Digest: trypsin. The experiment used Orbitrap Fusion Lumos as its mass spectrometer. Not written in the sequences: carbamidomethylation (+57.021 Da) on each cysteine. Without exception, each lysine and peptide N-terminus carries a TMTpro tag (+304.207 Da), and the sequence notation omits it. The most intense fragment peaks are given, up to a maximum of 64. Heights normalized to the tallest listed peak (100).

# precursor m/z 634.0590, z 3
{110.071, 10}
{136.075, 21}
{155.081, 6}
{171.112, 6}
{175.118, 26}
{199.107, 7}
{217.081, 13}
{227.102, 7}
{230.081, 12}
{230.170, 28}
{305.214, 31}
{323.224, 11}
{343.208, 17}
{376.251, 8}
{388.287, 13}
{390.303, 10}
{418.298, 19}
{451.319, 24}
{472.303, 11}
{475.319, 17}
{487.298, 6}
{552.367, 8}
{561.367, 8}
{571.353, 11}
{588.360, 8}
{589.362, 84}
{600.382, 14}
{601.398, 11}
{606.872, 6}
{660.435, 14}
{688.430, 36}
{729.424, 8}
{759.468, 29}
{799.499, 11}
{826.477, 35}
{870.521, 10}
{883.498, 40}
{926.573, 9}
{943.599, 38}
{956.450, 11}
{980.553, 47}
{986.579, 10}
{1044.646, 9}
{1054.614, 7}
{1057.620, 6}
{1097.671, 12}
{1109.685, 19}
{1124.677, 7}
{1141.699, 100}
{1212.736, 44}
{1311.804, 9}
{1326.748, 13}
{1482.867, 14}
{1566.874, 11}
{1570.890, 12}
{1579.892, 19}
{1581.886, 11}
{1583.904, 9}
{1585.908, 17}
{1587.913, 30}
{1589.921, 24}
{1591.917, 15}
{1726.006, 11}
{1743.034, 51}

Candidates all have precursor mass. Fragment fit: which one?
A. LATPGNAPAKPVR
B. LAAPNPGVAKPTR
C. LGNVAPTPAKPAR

Choose C, LGNVAPTPAKPAR. Matched b and y ions stand at 3 for A, 3 for B and 17 for C.

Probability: 99%
Peak annotations:
175.12 y1
343.21 y3
943.60 y6
472.30 y6^2+
1044.65 y7
1141.70 y8
571.35 y8^2+
1212.74 y9
606.87 y9^2+
1311.80 y10
1482.87 y12
418.30 b1
475.32 b2
589.36 b3
688.43 b4
759.47 b5
1054.61 b8
926.57 y6-NH3
1124.68 y8-NH3
390.30 a1
561.37 a3
660.44 a4
171.11 VA internal
199.11 PT internal
601.40 PAK internal
799.50 PTPAK internal
305.21 cleaved tag